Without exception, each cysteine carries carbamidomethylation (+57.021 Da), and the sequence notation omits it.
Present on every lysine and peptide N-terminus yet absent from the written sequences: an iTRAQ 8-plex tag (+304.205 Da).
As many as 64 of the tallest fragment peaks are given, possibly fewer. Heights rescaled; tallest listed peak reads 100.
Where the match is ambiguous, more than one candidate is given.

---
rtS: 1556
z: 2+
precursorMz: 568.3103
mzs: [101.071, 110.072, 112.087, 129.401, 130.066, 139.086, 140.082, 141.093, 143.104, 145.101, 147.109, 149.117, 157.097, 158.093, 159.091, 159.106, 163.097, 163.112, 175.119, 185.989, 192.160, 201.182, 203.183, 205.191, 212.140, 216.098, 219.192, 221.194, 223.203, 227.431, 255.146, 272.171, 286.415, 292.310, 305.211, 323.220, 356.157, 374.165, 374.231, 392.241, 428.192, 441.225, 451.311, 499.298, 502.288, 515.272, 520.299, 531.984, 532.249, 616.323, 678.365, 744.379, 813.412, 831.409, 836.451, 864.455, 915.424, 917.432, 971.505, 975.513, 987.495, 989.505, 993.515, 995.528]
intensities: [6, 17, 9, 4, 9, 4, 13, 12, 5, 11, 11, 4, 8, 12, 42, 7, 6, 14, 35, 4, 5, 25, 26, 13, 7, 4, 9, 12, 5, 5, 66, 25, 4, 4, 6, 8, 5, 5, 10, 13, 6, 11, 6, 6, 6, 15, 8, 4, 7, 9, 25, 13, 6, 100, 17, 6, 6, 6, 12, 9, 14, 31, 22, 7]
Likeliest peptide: SQTGWPR
How sure: 99%
Other contenders: none in contention
Mods: only the fixed ones
Formula: C43[13C]7H78N15[15N]O14
Error: -2.5 ppm
Intensity explained: 38%
Cleavages seen: 6 of 6
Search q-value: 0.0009
Precursor neutral mass: 1134.606 Da
Marked peaks: 101.071 = Imm-Q; 112.087 = Imm-R-NH3; 158.093 = y1-NH3; 159.091 = Imm-W; 175.119 = y1; 255.146 = y2-NH3; 272.171 = y2; 305.211 = tag ion; 392.241 = b1; 441.225 = y3-NH3; 502.288 = b2-H2O; 515.272 = y4; 520.299 = b2; 616.323 = y5; 678.365 = b4; 744.379 = y6; 836.451 = a5; 864.455 = b5

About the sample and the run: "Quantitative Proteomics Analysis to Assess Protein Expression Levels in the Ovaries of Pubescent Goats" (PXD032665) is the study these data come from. organism=Capra hircus. Experimental condition: strain: Anhui white goat; material: ovary; itraq mix: prepubertal and pubertal ovaries. Protease for the digest: trypsin. What were the spectra measured on? Q Exactive HF.